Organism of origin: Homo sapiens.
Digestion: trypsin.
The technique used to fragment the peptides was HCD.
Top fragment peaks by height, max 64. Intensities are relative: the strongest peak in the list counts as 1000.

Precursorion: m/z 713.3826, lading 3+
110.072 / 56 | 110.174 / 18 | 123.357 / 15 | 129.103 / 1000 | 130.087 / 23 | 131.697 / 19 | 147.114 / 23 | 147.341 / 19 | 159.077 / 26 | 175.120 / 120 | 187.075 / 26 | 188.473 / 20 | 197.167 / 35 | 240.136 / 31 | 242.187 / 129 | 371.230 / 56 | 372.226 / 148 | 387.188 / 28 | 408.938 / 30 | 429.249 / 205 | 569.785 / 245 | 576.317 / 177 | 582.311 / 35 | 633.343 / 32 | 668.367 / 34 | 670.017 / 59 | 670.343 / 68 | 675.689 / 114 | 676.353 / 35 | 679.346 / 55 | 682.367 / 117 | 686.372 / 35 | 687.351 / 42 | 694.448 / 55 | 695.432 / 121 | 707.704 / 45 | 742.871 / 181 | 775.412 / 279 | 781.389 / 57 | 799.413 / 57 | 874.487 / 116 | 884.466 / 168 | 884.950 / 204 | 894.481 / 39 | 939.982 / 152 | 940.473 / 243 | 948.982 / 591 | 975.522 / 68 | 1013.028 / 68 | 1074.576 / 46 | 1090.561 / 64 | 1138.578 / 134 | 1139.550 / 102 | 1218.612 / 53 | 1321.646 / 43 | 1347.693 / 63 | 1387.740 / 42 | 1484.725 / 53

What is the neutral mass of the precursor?
Subtract 1.00728 from the m/z and multiply the result by 3: 2137.126 Da.

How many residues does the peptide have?
The peptide has 19 residues.

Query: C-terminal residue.
Lysine (K)

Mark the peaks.
147.114 y1 +K, 372.226 y3 +PQ, 429.249 y4 +G, 576.317 y5 +F, 775.412 y7 +AQ, 874.487 y8 +V, 975.522 y9 +T, 1090.561 y10 +D, 1218.612 y11 +Q, 1484.725 y13 +HE, 742.871 y13(2+), 799.413 y14(2+) +I, 884.466 y16(2+) +GL, 948.982 y17(2+) +E, 1013.028 y18(2+) +K, 675.689 y18(3+), 242.187 b2 +LK, 371.230 b3 +E, 582.311 b10(2+), 682.367 b12(2+) +TV, 129.103 y1-H2O, 130.087 y1-NH3, 687.351 y6-NH3, 939.982 y17-H2O(2+), 940.473 y17-NH3(2+), 707.704 prec-NH3(3+), 387.188 int(DTVA), 110.072 imm. H

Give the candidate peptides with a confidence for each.
LKEGLIHEQDTVAQFGPQK
Conf.: high, 99%
Other candidates: none close